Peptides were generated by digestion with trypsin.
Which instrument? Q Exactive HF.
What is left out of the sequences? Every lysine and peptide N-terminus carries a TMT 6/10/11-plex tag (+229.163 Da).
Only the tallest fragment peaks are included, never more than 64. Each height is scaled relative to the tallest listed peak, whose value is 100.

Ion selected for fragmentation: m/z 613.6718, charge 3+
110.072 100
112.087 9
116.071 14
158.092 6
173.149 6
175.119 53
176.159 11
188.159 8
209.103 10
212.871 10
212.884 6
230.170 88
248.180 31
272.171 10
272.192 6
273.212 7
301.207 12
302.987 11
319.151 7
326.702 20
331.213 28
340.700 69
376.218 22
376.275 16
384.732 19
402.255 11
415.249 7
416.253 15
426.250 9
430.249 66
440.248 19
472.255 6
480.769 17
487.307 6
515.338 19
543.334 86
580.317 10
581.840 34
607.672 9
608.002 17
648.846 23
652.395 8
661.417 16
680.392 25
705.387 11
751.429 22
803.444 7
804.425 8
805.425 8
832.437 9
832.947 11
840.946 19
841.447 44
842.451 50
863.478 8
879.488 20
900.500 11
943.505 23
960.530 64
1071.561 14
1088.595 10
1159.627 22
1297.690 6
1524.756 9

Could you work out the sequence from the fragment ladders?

Since the precursor at m/z 613.6718 has charge 3+, its neutral mass is 1837.994 Da.

From a start of water plus a proton (19.018), the y ions read from the C-terminal end:
y1 175.119: +156.101 = R
y3 661.417: +486.298 = possibly E + K(+229.16) (order not shown)
y5 863.478: +202.061 = possibly A + M, or C + V, or D + S (order not shown)
y6 960.530: +97.052 = P
y7 1088.595: +128.065 = Q
y8 1159.627: +71.032 = A
End of the y ladder to MH+: 679.37 = residues left unassigned

b ions read from the N-terminal end; the starting point is a proton (1.007):
b1 301.207: +300.200 = A with the terminal +229.16
b2 430.249: +129.042 = E
b3 543.334: +113.085 = L/I
b4 680.392: +137.058 = H
b5 751.429: +71.037 = A
b6 879.488: +128.059 = Q

The steps fix AELHAQP[gap 202.061][gap 486.298]R, where a mass stands for residues that they leave open. Read L as L or I.

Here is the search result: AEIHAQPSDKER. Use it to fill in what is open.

SD weighs 202.059, for the gap of 202.061.
K[TMT6plex]E weighs 486.300, for the gap of 486.298.
Calculated mass 1838.005 Da; observed 1837.994 Da.

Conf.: very strong, 99%
Explained peaks:
- y1, 175.119
- y3, 661.417
- y3++, 331.213
- y5, 863.478
- y6, 960.530
- y6++, 480.769
- y7, 1088.595
- y8, 1159.627
- y8++, 580.317
- y9++, 648.846
- y10++, 705.387
- b1, 301.207
- b2, 430.249
- b3, 543.334
- b4, 680.392
- b4++, 340.700
- b5, 751.429
- b5++, 376.218
- b6, 879.488
- b6++, 440.248
- b11++, 832.947
- y1-NH3, 158.092
- y6-NH3, 943.505
- y6-NH3++, 472.255
- y7-NH3, 1071.561
- a1, 273.212
- a2, 402.255
- a3, 515.338
- a4, 652.395
- precursor-H2O+++, 607.672
- precursor-NH3+++, 608.002
- internal HA, 209.103
- internal KE, 487.307
- Imm-H, 110.072
- Imm-R-NH3, 112.087
- cleaved tag, 230.170